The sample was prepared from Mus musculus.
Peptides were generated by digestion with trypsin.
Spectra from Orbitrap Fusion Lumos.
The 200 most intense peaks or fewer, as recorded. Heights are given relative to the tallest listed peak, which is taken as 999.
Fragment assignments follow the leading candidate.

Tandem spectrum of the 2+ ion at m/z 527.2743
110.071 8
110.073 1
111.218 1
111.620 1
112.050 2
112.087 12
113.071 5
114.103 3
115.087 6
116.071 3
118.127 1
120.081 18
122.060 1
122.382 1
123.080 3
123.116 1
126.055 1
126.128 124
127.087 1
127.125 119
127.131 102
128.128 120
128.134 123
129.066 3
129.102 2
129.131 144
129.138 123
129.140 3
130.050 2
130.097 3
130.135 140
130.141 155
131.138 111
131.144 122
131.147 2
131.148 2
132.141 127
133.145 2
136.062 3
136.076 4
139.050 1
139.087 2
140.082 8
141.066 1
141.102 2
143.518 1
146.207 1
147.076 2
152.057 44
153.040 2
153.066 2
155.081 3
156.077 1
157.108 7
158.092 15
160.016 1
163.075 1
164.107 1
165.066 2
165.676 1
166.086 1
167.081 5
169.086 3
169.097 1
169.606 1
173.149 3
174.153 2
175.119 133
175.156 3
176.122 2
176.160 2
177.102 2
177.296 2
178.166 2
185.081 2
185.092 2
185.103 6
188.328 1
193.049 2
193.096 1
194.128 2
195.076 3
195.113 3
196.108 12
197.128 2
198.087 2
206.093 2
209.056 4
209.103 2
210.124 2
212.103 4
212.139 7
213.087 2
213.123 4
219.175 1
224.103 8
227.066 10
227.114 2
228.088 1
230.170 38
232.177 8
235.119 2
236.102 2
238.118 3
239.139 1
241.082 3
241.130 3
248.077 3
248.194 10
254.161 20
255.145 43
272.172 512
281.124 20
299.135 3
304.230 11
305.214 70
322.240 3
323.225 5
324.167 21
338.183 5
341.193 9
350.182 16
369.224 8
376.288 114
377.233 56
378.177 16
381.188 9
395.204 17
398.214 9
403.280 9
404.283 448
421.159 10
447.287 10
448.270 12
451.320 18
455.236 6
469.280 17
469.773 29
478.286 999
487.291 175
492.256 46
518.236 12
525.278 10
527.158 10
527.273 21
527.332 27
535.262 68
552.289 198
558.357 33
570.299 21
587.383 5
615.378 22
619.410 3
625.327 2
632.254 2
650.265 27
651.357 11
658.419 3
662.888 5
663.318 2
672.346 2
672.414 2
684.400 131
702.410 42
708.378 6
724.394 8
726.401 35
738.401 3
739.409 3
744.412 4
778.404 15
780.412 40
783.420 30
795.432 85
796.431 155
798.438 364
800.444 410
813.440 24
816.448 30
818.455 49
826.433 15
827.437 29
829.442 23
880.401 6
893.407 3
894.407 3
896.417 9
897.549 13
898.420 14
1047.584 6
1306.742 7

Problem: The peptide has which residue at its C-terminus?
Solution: Arginine, i.e. R.

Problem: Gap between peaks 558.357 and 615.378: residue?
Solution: Measured gap 57.021 versus residue mass 57.021: a match to glycine (G).

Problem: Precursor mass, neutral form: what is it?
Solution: The m/z less the proton mass (1.00728), all multiplied by 2, is 1052.534 Da.

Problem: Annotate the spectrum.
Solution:
112.087	R-17 immonium
126.128	reporter ion
127.087	int. PG-28
127.125	reporter ion
127.131	reporter ion
128.128	reporter ion
128.134	reporter ion
129.131	reporter ion
129.138	reporter ion
129.140	reporter ion
130.135	reporter ion
130.141	reporter ion
131.138	reporter ion
131.144	reporter ion
131.147	reporter ion
131.148	reporter ion
132.141	reporter ion
133.145	reporter ion
155.081	int. PG
157.108	y1-18
158.092	y1-17
175.119	y1
176.122	y1 isotope
212.103	int. PGG
254.161	y2-18
255.145	y2-17
272.172	y2
305.214	cleaved tag
341.193	y3-98
376.288	a1
398.214	y4-98
404.283	b1
421.159	y3-18
455.236	y5-98
478.286	precursor-98(2+)
527.273	precursor(2+)
552.289	y6-98
558.357	b3
587.383	a4
615.378	b4
632.254	y6-18
650.265	y6
684.400	b5-98

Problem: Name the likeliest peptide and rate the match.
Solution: (tmtpro)-VPGGS(ph)PR
Posterior probability: 99%

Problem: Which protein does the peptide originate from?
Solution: Cytoplasmic dynein 1 light intermediate chain 1 (Dync1li1, Q8R1Q8), residues 401 to 407.